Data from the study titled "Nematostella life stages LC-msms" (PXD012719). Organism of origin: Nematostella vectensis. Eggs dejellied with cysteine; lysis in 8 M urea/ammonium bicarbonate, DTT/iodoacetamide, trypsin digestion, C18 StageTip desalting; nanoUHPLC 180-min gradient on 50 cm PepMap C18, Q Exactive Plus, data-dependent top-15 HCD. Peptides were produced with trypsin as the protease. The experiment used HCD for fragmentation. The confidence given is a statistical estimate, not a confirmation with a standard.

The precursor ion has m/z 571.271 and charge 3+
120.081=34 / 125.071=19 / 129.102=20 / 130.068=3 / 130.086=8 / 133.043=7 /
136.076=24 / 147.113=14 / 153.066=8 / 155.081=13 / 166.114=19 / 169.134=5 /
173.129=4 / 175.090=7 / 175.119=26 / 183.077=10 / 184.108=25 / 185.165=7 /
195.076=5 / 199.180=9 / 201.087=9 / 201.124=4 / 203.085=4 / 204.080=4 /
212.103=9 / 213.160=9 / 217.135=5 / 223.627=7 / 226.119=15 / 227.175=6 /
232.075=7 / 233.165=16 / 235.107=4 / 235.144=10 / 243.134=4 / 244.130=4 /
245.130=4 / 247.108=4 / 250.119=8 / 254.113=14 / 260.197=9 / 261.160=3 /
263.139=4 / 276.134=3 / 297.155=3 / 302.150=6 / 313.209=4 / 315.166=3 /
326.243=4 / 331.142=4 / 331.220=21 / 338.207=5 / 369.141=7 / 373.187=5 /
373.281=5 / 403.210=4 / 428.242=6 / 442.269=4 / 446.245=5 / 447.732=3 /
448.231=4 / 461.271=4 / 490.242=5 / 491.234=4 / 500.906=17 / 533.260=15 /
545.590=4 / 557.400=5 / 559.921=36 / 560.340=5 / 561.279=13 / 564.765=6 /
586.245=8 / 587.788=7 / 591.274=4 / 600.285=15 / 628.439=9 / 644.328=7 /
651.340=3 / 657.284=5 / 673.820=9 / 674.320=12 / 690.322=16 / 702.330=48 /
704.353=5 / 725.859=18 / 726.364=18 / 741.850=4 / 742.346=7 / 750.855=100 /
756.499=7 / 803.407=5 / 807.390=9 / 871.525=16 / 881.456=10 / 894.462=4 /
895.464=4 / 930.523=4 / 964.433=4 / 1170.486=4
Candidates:
* NPPGFAFC(cam)IFDDRR (confidence 80%)
* NPPGFAFC(cam)VFEDRR (confidence 15%)
More than one peptide fits the precursor and some of the fragments.
Observed mass: 1710.791 Da
Peak identities for the leading candidate:
* 120.08 = imm. F
* 133.04 = imm. C(cam)
* 166.11 = y2^2+
* 175.12 = y1
* 184.11 = a2
* 195.08 = b2-17
* 212.10 = b2
* 223.63 = y3^2+
* 276.13 = GFA internal
* 302.15 = PGF internal
* 313.21 = y2-18
* 331.22 = y2
* 373.19 = PGFA internal
* 446.25 = y3
* 491.23 = y7^2+
* 500.91 = y12^3+
* 533.26 = y13^3+
* 561.28 = y4
* 564.77 = y8^2+
* 591.27 = y9-18^2+
* 600.29 = y9^2+
* 673.82 = y10^2+
* 674.32 = y10^2+ iso1
* 702.33 = y11^2+
* 741.85 = y12-18^2+
* 742.35 = y12-17^2+
* 750.86 = y12^2+
* 964.43 = y7-17